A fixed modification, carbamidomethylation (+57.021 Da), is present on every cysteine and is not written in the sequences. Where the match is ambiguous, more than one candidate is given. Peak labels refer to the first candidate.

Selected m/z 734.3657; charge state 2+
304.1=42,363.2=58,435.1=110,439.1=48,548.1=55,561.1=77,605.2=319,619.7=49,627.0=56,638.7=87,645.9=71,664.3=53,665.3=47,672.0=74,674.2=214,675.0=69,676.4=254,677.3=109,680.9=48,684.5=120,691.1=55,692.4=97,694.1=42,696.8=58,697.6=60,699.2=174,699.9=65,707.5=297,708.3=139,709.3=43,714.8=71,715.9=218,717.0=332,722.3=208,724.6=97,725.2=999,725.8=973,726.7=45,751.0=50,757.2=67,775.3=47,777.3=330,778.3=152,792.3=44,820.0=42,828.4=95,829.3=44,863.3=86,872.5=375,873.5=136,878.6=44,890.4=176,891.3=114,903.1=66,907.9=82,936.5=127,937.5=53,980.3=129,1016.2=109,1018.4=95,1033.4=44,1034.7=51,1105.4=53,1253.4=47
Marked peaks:
y(2) 304.1
b(3) 363.2
y(3) 435.1
b(5)-NH3 561.1
y(5) 605.2
b(6)-NH3 674.2
y(6) 676.4
y(6) M+1 677.3
prec-H2O++ 725.2
b(7)-NH3 775.3
y(7) 777.3
y(7) M+1 778.3
b(7) 792.3
b(8) 863.3
y(8) 890.4
y(8) M+1 891.3
y(9) 1018.4
b(10) 1033.4
Ranking:
#1 QSFSQLTAGLMER: 99%
Mass error: -1.3 ppm; Matched intensity: 38%; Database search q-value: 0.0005; Neutral mass: 1466.717 Da; Stretches of unproven order: Q1-F3, G9-L10, E12-R13

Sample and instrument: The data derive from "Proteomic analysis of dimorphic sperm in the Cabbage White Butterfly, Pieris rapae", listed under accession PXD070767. Sample species: Pieris rapae rapae. Recorded for this sample: health: wild-caught adult male. Enzyme: trypsin. How were the spectra acquired? On Orbitrap Fusion Lumos, using CID. Expect fragment mass errors of up to 0.5 m/z.